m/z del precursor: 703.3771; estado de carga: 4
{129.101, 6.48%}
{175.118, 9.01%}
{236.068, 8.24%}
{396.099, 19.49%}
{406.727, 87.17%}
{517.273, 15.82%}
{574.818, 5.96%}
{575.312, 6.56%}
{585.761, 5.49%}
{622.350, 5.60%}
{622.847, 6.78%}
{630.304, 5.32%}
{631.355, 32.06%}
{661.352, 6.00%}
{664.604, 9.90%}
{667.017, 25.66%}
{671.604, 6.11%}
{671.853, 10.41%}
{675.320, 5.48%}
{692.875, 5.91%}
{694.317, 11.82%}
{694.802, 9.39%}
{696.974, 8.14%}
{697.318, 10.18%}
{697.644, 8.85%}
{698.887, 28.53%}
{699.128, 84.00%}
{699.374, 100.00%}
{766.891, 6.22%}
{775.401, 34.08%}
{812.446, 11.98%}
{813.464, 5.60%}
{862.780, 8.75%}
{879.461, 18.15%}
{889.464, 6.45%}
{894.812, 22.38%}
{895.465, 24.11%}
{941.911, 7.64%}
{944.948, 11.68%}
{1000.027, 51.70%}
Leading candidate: KPNSRPAPGVGSLPGSRPQDPQGAAGRR (60%)
Neutral mass: 2809.479 Da
Peak annotations: y1 at 175.118, y8(2+) at 406.727, y15(3+) at 517.273, b12(2+) at 574.818, b13-18(2+) at 622.350, b13-17(2+) at 622.847, b13(2+) at 631.355, b20(3+) at 667.017, prec-18(4+) at 698.887, prec-17(4+) at 699.128, b21(3+) at 699.374, y15-17(2+) at 766.891, y15(2+) at 775.401, y8 at 812.446, b27(3+) at 879.461, y27(3+) at 894.812, y18-17(2+) at 895.465, b20(2+) at 1000.027

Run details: Sample details: run type: standard. Peptides were fragmented with HCD. Material: synthetic peptides.